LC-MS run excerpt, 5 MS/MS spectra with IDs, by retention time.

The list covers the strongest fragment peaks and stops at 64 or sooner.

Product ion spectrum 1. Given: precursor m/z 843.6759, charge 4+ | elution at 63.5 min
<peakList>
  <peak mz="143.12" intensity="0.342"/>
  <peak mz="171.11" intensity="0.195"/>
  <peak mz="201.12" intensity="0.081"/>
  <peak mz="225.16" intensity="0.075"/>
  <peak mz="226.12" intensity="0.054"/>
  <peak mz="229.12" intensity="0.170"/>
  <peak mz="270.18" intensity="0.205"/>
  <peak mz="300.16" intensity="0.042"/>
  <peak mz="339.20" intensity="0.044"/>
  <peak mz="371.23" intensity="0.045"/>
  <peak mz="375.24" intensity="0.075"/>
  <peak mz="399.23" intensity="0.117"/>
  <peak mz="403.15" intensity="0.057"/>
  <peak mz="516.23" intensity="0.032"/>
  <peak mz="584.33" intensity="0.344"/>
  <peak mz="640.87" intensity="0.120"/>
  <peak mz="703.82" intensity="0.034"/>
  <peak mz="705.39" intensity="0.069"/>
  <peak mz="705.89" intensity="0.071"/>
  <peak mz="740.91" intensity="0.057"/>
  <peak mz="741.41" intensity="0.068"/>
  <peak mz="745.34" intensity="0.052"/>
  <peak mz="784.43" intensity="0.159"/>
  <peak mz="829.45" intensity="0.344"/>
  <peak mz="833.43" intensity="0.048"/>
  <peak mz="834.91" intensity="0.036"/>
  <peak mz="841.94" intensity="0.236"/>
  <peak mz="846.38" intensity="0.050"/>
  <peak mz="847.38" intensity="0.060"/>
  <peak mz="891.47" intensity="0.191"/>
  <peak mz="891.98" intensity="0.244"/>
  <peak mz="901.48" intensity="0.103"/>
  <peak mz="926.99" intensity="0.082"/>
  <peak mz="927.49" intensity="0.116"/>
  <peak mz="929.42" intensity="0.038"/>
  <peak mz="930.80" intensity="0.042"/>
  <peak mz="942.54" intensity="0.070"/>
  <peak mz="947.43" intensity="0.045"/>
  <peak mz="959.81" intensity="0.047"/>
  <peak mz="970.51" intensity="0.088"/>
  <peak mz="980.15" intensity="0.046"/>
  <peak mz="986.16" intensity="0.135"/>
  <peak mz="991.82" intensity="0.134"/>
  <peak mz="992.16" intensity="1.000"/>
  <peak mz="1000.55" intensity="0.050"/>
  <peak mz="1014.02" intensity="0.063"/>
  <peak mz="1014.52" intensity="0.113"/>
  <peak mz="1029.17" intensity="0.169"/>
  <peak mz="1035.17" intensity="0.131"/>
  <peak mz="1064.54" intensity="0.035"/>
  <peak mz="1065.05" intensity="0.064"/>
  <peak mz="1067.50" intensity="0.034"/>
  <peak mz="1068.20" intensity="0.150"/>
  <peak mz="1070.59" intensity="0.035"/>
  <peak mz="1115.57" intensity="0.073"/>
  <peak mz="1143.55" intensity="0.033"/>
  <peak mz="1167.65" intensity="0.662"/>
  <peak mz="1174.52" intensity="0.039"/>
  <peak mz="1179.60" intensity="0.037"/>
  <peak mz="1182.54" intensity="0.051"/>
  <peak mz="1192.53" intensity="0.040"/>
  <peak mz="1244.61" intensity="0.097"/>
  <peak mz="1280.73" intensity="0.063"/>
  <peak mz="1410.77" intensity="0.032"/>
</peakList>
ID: AVVEPSSSKEETTSSAVDSAELPQLPNKDISR (confidence 0.99)
Molecular formula: C141H235N39O56
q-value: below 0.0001
Explained peaks:
375.24: y3
829.45: y7
942.54: y8
1070.59: y9
1167.65: y10
584.33: y10++
1280.73: y11
640.87: y11++
705.39: y12++
740.91: y13++
784.43: y14++
841.94: y15++
891.47: y16++
926.99: y17++
970.51: y18++
1014.02: y19++
1064.54: y20++
1179.60: y22++
991.82: y28+++
171.11: b2
270.18: b3
399.23: b4
1143.55: b11
1244.61: b12
833.43: y15-NH3++
143.12: a2
371.23: a4
201.12: int IS
226.12: int PQ
229.12: int VE
339.20: int LPQ
403.15: int DSAE
705.89: y12++ M+1
741.41: y13++ M+1
891.98: y16++ M+1
927.49: y17++ M+1
1014.52: y19++ M+1
1065.05: y20++ M+1

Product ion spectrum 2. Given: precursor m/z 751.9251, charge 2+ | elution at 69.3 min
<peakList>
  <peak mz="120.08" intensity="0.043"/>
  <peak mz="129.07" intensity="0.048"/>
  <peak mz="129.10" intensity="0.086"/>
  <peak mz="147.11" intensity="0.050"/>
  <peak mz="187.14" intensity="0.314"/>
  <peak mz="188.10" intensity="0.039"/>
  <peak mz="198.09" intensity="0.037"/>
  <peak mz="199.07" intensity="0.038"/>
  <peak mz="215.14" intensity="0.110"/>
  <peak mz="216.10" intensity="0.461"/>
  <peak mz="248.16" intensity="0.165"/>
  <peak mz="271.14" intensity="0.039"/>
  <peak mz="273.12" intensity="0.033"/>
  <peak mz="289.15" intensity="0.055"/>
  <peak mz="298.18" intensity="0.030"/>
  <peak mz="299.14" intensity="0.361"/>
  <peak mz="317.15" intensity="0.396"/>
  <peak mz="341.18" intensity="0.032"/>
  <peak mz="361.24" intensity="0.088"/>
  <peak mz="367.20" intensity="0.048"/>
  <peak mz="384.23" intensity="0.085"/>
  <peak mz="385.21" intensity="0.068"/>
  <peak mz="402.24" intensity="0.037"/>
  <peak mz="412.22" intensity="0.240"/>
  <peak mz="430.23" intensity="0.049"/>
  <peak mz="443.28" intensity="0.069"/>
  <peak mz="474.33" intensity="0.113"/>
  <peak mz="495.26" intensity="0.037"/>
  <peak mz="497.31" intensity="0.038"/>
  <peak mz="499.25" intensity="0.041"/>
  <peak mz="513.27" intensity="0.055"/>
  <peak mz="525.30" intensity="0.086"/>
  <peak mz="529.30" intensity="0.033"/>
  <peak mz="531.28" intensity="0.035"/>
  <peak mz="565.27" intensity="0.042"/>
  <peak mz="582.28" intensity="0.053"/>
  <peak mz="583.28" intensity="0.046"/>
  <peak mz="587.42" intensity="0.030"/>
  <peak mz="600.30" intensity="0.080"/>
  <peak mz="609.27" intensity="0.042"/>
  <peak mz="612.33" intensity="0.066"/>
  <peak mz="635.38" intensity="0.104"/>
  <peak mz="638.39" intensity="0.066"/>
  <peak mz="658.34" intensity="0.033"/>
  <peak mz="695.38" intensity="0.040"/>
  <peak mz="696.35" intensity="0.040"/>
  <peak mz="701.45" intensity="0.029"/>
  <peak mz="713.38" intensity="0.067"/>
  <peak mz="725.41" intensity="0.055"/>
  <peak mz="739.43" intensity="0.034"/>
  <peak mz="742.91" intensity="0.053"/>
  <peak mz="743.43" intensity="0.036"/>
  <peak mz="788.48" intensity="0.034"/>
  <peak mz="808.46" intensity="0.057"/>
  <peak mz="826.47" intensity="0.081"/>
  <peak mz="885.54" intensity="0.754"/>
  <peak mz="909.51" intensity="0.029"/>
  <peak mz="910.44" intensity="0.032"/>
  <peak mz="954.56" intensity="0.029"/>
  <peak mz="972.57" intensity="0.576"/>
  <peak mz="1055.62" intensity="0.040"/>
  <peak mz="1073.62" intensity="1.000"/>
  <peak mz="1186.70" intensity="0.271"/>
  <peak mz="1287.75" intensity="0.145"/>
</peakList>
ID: TNTLTSPSNLLITK (confidence 0.99)
Molecular formula: C65H115N17O23
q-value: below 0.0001
Explained peaks:
147.11: y1
248.16: y2
361.24: y3
474.33: y4
587.42: y5
701.45: y6
788.48: y7
885.54: y8
443.28: y8++
972.57: y9
1073.62: y10
1186.70: y11
1287.75: y12
216.10: b2
317.15: b3
430.23: b4
531.28: b5
129.10: y1-H2O
954.56: y9-H2O
1055.62: y10-H2O
635.38: y12-H2O++
198.09: b2-H2O
199.07: b2-NH3
299.14: b3-H2O
412.22: b4-H2O
513.27: b5-H2O
600.30: b6-H2O
188.10: a2
289.15: a3
402.24: a4
742.91: precursor-H2O++
187.14: int TL-CO
215.14: int TL
525.30: int PSNLL
638.39: int PSNLLI

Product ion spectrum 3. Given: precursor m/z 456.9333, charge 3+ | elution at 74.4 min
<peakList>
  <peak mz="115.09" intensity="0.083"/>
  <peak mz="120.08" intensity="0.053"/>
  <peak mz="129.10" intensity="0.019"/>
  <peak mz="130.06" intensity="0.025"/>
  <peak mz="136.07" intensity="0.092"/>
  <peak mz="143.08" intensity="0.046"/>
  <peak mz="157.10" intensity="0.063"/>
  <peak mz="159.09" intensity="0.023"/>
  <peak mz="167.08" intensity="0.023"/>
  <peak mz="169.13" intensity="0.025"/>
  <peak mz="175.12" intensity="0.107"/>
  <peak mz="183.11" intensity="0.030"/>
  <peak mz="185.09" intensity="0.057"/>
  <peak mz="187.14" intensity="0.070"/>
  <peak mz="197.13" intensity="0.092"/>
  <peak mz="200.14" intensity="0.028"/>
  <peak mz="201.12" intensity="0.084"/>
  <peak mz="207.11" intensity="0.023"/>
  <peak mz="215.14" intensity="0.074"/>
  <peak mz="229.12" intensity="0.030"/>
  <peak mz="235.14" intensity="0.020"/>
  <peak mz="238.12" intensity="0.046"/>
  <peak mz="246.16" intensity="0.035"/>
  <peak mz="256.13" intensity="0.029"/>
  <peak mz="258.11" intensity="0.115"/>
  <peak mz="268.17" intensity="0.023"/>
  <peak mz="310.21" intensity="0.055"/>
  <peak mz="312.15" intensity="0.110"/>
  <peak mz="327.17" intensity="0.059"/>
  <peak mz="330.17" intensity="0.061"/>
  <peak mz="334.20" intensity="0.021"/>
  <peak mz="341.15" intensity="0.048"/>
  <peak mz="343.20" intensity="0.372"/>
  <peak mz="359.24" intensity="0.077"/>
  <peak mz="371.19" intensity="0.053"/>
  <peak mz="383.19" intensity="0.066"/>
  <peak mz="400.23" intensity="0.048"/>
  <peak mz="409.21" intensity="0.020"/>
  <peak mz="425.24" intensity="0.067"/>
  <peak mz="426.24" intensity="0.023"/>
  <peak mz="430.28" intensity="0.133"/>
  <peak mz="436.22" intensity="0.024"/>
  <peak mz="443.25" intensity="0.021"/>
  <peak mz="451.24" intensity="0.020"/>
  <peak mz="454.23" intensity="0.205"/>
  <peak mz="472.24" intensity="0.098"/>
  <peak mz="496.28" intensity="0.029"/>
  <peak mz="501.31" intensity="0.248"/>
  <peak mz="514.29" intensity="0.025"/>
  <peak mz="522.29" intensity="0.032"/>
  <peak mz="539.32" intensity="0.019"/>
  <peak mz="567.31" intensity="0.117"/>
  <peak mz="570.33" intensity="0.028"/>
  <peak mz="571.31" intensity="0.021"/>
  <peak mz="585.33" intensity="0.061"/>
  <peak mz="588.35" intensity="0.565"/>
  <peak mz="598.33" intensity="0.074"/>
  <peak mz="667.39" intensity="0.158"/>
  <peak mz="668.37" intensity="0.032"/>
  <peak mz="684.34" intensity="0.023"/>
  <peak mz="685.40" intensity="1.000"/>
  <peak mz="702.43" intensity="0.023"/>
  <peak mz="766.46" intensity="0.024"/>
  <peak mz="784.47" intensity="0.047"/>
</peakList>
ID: AADLTLVPSAAIAR (confidence 0.99)
Molecular formula: C60H105N17O19
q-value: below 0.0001
Explained peaks:
175.12: y1
246.16: y2
359.24: y3
430.28: y4
501.31: y5
588.35: y6
685.40: y7
343.20: y7++
784.47: y8
143.08: b2
258.11: b3
371.19: b4
472.24: b5
585.33: b6
570.33: y6-H2O
667.39: y7-H2O
668.37: y7-NH3
334.20: y7-H2O++
766.46: y8-H2O
454.23: b5-H2O
567.31: b6-H2O
115.09: a2
157.10: int PS-CO
167.08: int PS-H2O
169.13: int VP-CO
185.09: int PS
187.14: int LT-CO
197.13: int VP
201.12: int DL-CO
215.14: int LT
229.12: int DL
238.12: int PSA-H2O
256.13: int PSA
310.21: int LVP
312.15: int DLT-H2O
327.17: int PSAA
330.17: int DLT
443.25: int DLTL

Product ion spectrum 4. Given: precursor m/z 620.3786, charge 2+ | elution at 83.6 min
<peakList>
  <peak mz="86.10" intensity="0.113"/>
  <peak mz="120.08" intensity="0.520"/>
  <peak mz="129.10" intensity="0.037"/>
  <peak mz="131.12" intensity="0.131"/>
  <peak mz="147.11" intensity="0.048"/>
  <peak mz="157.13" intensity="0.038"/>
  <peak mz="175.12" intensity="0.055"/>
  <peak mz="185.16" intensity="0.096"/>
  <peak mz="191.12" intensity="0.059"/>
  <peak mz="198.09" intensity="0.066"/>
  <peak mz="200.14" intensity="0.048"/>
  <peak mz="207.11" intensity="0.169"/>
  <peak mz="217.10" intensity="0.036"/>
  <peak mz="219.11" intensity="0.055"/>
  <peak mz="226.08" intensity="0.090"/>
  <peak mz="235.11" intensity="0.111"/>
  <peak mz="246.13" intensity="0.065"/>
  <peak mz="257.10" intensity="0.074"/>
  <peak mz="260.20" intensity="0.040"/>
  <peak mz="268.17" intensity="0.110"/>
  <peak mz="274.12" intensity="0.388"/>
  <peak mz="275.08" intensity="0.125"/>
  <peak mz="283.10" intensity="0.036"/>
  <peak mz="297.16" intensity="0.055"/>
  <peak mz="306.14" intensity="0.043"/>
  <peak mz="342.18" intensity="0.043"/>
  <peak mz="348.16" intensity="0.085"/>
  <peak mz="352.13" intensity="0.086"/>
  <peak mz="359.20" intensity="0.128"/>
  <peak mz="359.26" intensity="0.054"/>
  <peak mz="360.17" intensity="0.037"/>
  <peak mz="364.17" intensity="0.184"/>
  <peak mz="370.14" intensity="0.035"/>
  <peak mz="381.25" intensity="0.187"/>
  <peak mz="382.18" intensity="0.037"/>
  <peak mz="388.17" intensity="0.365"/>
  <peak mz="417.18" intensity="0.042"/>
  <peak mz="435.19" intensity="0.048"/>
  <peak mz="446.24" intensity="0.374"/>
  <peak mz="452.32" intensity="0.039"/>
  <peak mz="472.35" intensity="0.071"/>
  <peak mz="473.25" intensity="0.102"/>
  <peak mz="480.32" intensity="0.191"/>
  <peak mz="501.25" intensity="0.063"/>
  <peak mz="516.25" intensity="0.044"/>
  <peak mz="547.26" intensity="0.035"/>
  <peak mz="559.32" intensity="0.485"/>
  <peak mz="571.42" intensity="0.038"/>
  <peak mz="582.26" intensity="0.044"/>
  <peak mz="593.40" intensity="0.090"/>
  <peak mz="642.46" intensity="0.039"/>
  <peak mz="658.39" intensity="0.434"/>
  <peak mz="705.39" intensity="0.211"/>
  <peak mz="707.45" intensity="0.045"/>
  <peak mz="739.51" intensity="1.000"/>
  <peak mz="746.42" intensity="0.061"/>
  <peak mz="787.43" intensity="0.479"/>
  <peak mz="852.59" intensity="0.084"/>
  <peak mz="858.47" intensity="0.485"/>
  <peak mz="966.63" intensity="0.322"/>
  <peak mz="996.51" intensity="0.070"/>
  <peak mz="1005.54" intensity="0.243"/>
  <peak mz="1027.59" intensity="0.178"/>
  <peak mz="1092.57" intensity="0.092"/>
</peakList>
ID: LC(+57.02)NIPAVLVLK (confidence 0.99)
Molecular formula: C57H102N14O14S
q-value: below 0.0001
Explained peaks:
147.11: y1
260.20: y2
359.26: y3
472.35: y4
571.42: y5
642.46: y6
739.51: y7
852.59: y8
966.63: y9
274.12: b2
388.17: b3
501.25: b4
129.10: y1-H2O
246.13: a2
360.17: a3
473.25: a4
268.17: int PAV
381.25: int IPAV
480.32: int PAVLV
593.40: int PAVLVL
86.10: immonium L/I
Probably mixed in: FSFAEVLSPSR, 2+, precursor 620.32. Ions: y1 175.12, b2 235.11, y3 359.20, b3 382.18, y4 446.24, y5 559.32, b5 582.26, y6 658.39, y7 787.43, y8 858.47, y9 1005.54, y10 1092.57

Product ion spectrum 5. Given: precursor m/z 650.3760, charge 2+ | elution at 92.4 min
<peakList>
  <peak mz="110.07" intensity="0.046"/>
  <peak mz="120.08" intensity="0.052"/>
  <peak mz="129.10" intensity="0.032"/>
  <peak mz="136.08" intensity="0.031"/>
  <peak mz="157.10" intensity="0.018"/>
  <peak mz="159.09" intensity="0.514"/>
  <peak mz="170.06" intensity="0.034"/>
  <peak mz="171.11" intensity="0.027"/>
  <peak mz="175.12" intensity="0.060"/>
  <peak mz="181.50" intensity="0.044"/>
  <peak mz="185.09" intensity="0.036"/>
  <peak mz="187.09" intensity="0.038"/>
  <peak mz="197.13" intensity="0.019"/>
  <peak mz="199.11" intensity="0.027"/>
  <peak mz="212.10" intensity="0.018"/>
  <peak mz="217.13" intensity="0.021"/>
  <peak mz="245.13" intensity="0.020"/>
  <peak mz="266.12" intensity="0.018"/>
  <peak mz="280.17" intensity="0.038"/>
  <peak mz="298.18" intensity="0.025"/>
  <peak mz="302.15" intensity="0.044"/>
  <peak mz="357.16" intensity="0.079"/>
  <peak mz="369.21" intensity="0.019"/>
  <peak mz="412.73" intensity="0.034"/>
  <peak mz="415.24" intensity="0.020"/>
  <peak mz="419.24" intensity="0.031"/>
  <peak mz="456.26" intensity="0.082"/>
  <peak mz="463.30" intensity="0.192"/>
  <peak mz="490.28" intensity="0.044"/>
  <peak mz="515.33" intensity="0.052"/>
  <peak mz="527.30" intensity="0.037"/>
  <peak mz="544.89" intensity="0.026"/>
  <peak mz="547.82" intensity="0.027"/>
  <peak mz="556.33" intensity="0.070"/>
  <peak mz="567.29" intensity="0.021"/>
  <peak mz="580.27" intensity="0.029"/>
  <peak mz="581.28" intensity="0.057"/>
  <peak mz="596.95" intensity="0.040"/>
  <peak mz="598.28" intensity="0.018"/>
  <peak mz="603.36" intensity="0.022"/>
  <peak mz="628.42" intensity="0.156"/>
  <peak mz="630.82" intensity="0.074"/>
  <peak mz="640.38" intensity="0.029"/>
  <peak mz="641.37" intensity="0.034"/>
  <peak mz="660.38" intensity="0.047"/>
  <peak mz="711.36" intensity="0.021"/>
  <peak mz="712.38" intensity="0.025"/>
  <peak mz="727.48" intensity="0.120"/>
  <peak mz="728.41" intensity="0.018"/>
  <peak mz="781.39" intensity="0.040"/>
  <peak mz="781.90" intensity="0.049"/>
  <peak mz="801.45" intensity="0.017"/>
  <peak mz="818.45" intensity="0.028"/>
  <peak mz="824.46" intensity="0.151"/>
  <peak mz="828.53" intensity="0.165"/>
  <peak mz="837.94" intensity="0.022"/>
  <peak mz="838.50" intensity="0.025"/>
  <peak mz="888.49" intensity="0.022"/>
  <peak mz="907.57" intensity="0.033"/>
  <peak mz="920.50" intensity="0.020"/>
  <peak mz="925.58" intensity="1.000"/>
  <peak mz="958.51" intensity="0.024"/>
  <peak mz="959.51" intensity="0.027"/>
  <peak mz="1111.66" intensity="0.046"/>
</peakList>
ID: STWPTVLQVLR (confidence 0.99)
Molecular formula: C60H98N16O16
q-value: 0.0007
Explained peaks:
175.12: y1
515.33: y4
628.42: y5
727.48: y6
828.53: y7
925.58: y8
463.30: y8++
1111.66: y9
556.33: y9++
907.57: y8-H2O
547.82: y9-NH3++
357.16: b3-H2O
641.37: precursor-H2O++
171.11: int PT-CO
199.11: int PT
280.17: int PTV-H2O
298.18: int PTV
159.09: immonium W
Probably mixed in: DPNATVIM(+15.99)LGTGTGIAPFR, 3+, precursor 649.67. Ions: y3 419.24, y4 490.28, b6 598.28, y5 603.36, y6 660.38, b7 711.36, y8 818.45

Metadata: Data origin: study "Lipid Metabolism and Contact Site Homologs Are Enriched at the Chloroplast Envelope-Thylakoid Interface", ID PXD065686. Species of origin: Lathyrus oleraceus. Sample details: material: chloroplast membrane fraction; extract: sucrose gradient membrane fraction, in-gel tryptic digest. The proteins were cleaved with trypsin. The measurements were made on Orbitrap Eclipse.